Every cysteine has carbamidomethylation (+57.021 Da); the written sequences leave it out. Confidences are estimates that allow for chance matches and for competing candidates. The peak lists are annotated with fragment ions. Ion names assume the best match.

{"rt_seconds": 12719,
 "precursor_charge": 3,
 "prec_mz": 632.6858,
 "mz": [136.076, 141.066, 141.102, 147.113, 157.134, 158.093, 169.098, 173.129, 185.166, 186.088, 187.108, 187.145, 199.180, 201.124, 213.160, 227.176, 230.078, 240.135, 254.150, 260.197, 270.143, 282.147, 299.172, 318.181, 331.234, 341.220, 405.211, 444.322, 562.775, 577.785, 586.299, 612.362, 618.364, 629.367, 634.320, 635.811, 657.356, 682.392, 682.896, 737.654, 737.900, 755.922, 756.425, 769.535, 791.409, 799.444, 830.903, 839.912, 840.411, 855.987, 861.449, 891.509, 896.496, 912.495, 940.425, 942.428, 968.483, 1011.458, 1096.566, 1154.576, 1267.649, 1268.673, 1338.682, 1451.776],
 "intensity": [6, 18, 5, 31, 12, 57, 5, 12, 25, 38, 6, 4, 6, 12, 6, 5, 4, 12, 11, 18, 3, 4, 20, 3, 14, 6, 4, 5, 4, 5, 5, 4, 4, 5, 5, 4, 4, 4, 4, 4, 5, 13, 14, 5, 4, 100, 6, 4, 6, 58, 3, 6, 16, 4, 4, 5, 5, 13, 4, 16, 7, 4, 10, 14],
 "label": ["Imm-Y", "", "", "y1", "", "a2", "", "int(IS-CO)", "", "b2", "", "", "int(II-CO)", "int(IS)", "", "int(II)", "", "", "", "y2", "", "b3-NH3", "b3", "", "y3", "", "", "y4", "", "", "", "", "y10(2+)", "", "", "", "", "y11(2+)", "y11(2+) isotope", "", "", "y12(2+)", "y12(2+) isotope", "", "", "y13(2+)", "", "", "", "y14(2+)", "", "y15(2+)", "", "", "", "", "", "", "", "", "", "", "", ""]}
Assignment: NAISFQMYRDIILALK (confidence 99%)
Chemical formula: C87H142N22O23S; Mass error: +0.9 ppm; Share of listed intensity explained: 59%; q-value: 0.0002; Species: Mus musculus; Order not shown by the fragments: M7-I12

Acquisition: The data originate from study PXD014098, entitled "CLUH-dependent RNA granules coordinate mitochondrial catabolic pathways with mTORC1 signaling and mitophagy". Sample: Mus musculus. Proteins were cut into peptides with trypsin. Fragmentation was carried out by HCD, with Q Exactive as the instrument.